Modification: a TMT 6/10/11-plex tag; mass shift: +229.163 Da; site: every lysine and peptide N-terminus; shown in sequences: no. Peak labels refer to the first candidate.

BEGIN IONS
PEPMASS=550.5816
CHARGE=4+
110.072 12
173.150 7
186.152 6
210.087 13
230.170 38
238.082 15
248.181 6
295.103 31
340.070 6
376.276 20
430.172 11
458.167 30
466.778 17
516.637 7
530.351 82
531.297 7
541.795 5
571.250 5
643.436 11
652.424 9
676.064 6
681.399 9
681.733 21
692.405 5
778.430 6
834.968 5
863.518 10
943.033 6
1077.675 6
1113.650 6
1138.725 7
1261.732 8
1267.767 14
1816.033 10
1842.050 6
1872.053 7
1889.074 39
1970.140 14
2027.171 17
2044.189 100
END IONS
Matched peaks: 230.17 tag ion; 376.28 y1; 466.78 b4 2+; 516.64 b7 3+; 531.30 b5 2+; 652.42 y3; 1138.73 y5; 1267.77 y6
Peptide: TEKDEKELYK 90%
Elemental formula: C88[13C]16H171N17[15N]4O29 | Calculated monoisotopic mass: 2198.2970 Da | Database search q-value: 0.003 | From protein: Tax1 binding protein 1 (TAX1BP1, A0A8I3RZI9) | Protein's organism: Canis lupus | Measured neutral mass: 2198.297 Da

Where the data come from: Source species: Canis lupus familiaris. Cleavage enzyme: trypsin. The instrument used was Orbitrap Fusion Lumos.